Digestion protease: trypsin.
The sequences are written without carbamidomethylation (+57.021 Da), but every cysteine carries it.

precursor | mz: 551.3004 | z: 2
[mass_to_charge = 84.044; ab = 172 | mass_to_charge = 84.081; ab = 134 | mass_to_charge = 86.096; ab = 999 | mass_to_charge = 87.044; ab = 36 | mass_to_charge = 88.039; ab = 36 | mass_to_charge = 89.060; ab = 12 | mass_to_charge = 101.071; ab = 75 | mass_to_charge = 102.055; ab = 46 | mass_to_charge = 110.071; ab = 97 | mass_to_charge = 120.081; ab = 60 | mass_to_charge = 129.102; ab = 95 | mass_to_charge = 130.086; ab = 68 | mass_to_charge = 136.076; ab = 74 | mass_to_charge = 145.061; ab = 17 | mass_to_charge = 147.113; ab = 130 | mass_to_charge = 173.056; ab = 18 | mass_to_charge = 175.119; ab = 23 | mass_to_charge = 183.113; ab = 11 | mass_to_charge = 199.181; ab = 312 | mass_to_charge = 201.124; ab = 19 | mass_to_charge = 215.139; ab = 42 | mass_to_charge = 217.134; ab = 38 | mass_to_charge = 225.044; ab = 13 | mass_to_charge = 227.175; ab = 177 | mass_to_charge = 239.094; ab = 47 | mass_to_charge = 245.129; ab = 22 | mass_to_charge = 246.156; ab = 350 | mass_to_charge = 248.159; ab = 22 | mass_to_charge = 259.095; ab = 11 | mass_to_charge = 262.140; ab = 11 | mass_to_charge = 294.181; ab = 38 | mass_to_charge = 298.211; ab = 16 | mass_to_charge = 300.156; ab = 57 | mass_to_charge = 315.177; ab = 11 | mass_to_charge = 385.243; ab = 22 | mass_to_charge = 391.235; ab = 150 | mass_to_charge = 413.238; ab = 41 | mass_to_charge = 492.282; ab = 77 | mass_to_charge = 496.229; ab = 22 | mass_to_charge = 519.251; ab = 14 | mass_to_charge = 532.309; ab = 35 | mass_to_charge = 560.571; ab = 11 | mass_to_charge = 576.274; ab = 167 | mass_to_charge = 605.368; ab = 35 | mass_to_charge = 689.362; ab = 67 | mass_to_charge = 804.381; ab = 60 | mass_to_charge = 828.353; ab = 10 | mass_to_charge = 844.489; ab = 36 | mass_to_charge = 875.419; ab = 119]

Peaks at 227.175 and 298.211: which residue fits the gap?
Delta = 71.036; match: alanine (A) (residue mass 71.037).

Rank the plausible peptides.
LLADIGGTN[+0.9840]AR (0.98)

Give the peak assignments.
175.119: y1, 246.156: y2, 519.251: y5, 576.274: y6, 689.362: y7, 804.381: y8, 875.419: y9, 227.175: b2, 298.211: b3, 413.238: b4, 199.181: a2, 385.243: a4, 300.156: int. LAD, 86.096: imm L/I, 88.039: imm D

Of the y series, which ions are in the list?
y1, y2, y5, y6, y7, y8 and y9.

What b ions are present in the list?
b2, b3 and b4.